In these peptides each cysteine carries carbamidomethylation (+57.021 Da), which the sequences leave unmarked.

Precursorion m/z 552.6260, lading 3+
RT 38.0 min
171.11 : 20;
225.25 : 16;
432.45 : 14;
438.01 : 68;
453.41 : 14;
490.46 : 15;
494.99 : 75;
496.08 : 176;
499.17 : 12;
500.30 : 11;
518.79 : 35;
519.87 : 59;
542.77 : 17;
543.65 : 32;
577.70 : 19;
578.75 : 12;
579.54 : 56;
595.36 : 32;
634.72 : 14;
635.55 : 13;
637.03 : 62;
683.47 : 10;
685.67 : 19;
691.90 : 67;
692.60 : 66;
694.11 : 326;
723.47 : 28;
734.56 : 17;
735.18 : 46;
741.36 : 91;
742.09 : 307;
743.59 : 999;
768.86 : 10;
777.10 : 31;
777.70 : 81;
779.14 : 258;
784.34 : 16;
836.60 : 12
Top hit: VAVNDAHLLQYNHR(+6.02)
Conf.: very strong
Other possibilities: -
Mods: a heavy SILAC label on R14
Theoretical neutral mass: 1654.8635 Da
Precursor mass error: -4.4 ppm
Explained intensity: 64%
Cleavages seen: 7 of 13
Taxon: Mus musculus
Neutral mass: 1654.856 Da
Fragment matches:
171.11 : 20 [b2];
225.25 : 16 [?];
432.45 : 14 [?];
438.01 : 68 [?];
453.41 : 14 [?];
490.46 : 15 [?];
494.99 : 75 [?];
496.08 : 176 [y12+++];
499.17 : 12 [?];
500.30 : 11 [?];
518.79 : 35 [?];
519.87 : 59 [y13+++];
542.77 : 17 [?];
543.65 : 32 [?];
577.70 : 19 [?];
578.75 : 12 [?];
579.54 : 56 [y9++];
595.36 : 32 [y4];
634.72 : 14 [?];
635.55 : 13 [?];
637.03 : 62 [y10++];
683.47 : 10 [?];
685.67 : 19 [?];
691.90 : 67 [?];
692.60 : 66 [?];
694.11 : 326 [y11++];
723.47 : 28 [y5];
734.56 : 17 [?];
735.18 : 46 [?];
741.36 : 91 [?];
742.09 : 307 [?];
743.59 : 999 [y12++];
768.86 : 10 [?];
777.10 : 31 [?];
777.70 : 81 [?];
779.14 : 258 [y13++];
784.34 : 16 [?];
836.60 : 12 [?]

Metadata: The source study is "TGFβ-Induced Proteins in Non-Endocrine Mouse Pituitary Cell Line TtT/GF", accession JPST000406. organism=Mus musculus. Sample conditions: strain: TtT/GF; material: cultured cells; silac mix: vehicle (light) and TGFβ (heavy); fraction: fraction 16. Cleavage enzyme: trypsin. For these measurements the instrument was LTQ Orbitrap. Low-resolution MS/MS; allow 0.5 m/z on fragment masses.